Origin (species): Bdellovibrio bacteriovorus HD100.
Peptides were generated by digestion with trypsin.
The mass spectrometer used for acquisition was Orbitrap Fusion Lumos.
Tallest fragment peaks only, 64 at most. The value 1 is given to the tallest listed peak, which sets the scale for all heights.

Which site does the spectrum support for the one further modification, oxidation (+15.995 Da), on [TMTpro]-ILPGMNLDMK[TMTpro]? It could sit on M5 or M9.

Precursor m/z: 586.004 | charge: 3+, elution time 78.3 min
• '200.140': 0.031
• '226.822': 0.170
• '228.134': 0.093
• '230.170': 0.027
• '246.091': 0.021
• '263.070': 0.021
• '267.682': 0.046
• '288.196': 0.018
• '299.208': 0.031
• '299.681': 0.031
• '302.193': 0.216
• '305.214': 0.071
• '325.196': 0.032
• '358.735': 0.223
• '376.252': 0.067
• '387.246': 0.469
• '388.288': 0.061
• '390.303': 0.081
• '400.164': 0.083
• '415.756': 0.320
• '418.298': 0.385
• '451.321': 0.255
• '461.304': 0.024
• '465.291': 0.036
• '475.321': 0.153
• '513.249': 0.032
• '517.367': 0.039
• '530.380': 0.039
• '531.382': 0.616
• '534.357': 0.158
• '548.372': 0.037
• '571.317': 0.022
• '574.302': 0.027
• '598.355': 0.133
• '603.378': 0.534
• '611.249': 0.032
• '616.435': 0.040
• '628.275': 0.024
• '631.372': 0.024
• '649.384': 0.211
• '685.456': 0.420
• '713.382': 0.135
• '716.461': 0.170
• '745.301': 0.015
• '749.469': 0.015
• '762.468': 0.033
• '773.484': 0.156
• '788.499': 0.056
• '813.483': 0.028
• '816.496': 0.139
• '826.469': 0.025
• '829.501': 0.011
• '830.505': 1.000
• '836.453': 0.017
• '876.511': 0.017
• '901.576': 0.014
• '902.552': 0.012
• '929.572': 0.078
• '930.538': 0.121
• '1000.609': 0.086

The peptide is [TMTpro]-ILPGMNLDM[Oxidation]K[TMTpro]; the site is M9. M9 fits y2+ at 598.355, y3+ at 713.382 and b5+ at 816.496; the alternative, M5, fails to.

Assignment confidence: 99%
Fragment assignments:
mz,ion
267.682,y2-CH4SO++
299.681,y2++
305.214,intact tag
390.303,a1+
400.164,PGMN internal
418.298,b1+
451.321,y1+
513.249,PGMNL internal
531.382,b2+
534.357,y2-CH4SO+
598.355,y2+
628.275,PGMNLD internal
649.384,y3-CH4SO+
685.456,b4+
713.382,y3+
762.468,y4-CH4SO+
788.499,a5+
816.496,b5+
826.469,y4+
876.511,y5-CH4SO+
930.538,b6+